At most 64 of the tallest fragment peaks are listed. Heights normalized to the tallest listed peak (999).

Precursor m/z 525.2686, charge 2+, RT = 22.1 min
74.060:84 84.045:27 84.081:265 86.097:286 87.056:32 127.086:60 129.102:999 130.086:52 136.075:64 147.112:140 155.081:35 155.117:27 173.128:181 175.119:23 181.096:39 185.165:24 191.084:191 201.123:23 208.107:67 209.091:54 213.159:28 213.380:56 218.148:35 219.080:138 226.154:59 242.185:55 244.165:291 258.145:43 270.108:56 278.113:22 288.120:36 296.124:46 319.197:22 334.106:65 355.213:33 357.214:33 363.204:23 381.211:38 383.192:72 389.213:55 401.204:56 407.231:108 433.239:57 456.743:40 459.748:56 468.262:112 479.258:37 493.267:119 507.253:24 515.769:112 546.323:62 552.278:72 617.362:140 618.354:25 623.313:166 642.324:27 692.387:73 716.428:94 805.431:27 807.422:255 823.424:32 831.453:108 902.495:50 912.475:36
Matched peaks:
| m/z | ion |
|---|---|
| 147.112 | y1 |
| 218.148 | y2 |
| 319.197 | y3 |
| 433.239 | y4 |
| 546.323 | y5 |
| 617.362 | y6 |
| 716.428 | y7 |
| 831.453 | y8 |
| 902.495 | y9 |
| 219.080 | b2 |
| 334.106 | b3 |
| 129.102 | y1-H2O |
| 130.086 | y1-NH3 |
| 201.123 | y2-NH3 |
| 407.231 | y8-H2O++ |
| 155.081 | b2-CH4SO |
| 270.108 | b3-CH4SO |
| 191.084 | a2 |
| 493.267 | precursor-CH4SO++ |
| 74.060 | Imm-T |
| 84.081 | Imm-K-NH3 |
| 86.097 | Imm-L/I |
| 87.056 | Imm-N |
Proposed sequence: M(ox)ADVALNTAK
Confidence: 99%
Modified residues: oxidation on M1; Theoretical neutral mass: 1048.5223 Da; Matched intensity: 55%; Bond coverage: 9 of 9; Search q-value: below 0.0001; Stretches of unproven order: none

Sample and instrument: organism=Maribacter sp. MAR_2009_72. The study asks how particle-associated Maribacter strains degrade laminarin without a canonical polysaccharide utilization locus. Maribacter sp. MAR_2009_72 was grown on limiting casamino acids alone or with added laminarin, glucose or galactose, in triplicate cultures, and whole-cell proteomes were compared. Protein cleavage by trypsin. Which instrument and fragmentation? Q Exactive HF and HCD.